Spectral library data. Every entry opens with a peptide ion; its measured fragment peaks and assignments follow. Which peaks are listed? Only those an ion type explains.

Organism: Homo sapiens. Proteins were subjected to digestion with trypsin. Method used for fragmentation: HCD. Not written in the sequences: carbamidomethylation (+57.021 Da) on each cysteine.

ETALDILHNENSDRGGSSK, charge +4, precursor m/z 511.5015
110.072 : 55 <H immonium>
129.103 : 33 <y1-H2O>
130.087 : 20 <y1-NH3>
147.113 : 17 <y1>
157.134 : 50 <internal-AL-CO>
185.129 : 17 <internal-AL>
199.181 : 14 <internal-IL-CO>
201.124 : 100 <internal-LD-CO>
203.103 : 7 <a2>
213.088 : 17 <b2-H2O>
223.156 : 12 <internal-LH-CO>
227.176 : 6 <internal-IL>
229.119 : 52 <internal-LD>
234.147 : 7 <y2>
244.094 : 8 <internal-NE>
251.151 : 51 <internal-LH>
252.110 : 24 <internal-HN>
284.125 : 6 <b3-H2O>
296.166 : 15 <y6^2+>
300.157 : 36 <internal-ALD>
342.204 : 19 <internal-LDI>
363.144 : 8 <internal-HNE-H2O>
364.235 : 8 <internal-ILH>
365.196 : 6 <internal-LHN>
381.154 : 5 <internal-HNE>
397.210 : 9 <b4-H2O>
413.241 : 7 <internal-ALDI>
429.863 : 42 <y12^3+>
435.221 : 10 <y5>
445.216 : 5 <y9-H2O^2+>
454.218 : 14 <y9^2+>
467.558 : 30 <y13^3+>
479.264 : 10 <internal-DILH>
505.254 : 19 <y14^3+>
509.733 : 7 <y10-H2O^2+>
518.739 : 13 <y10^2+>
543.595 : 38 <y15^3+>
567.249 : 11 <y11-NH3^2+>
575.761 : 60 <y11^2+>
591.324 : 23 <y6>
635.285 : 15 <y12-H2O^2+>
635.781 : 20 <y12-NH3^2+>
644.291 : 87 <y12^2+>
691.823 : 5 <y13-H2O^2+>
692.318 : 8 <y13-NH3^2+>
700.832 : 44 <y13^2+>
757.375 : 9 <y14^2+>
793.382 : 9 <y8>
814.887 : 10 <y15^2+>
889.411 : 5 <y9-H2O>
907.424 : 18 <y9>
1018.465 : 8 <y10-H2O>
1036.471 : 14 <y10>
1132.505 : 5 <y11-H2O>
1133.487 : 9 <y11-NH3>
1150.515 : 30 <y11>
Est. probability: 99%

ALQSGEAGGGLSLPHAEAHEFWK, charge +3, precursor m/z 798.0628
101.071 : 100 <Q immonium>
102.056 : 6 <E immonium>
110.072 : 10 <H immonium>
129.102 : 13 <y1-H2O>
130.086 : 9 <y1-NH3>
147.113 : 19 <y1>
157.134 : 85 <a2>
159.092 : 4 <W immonium>
185.129 : 46 <b2>
258.109 : 10 <internal-GEA>
274.104 : 11 <internal-SGE>
313.187 : 31 <b3>
333.193 : 23 <y2>
345.139 : 5 <internal-SGEA>
382.209 : 4 <b4-H2O>
400.218 : 5 <b4>
480.262 : 18 <y3>
586.292 : 4 <b6>
609.300 : 9 <y4>
626.299 : 20 <y10^2+>
682.850 : 3 <y11^2+>
811.398 : 13 <y14^2+>
817.400 : 11 <y6>
839.920 : 10 <y15^2+>
868.435 : 32 <y16^2+>
868.932 : 52 <y16^2+ M+1>
903.956 : 30 <y17^2+>
946.447 : 6 <y7>
968.468 : 3 <y18^2+>
996.990 : 29 <y19^2+>
1017.474 : 14 <y8>
1031.992 : 5 <y20-NH3^2+>
1040.497 : 46 <y20^2+>
1096.014 : 6 <y21-NH3^2+>
1096.510 : 12 <y21-NH3^2+ M+1>
1104.523 : 4 <y21^2+>
1154.534 : 11 <y9>
1251.594 : 64 <y10>
1364.669 : 4 <y11>
1365.681 : 5 <y11 M+1>
Est. probability: 99%

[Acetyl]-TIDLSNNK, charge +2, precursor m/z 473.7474
129.103 : 56 <y1-H2O>
144.066 : 6 <b1>
147.113 : 9 <y1>
239.139 : 50 <b2-H2O>
261.156 : 8 <y2>
372.179 : 33 <b3>
375.201 : 11 <y3>
462.232 : 78 <y4>
575.316 : 82 <y5>
690.342 : 100 <y6>
Est. probability: 98%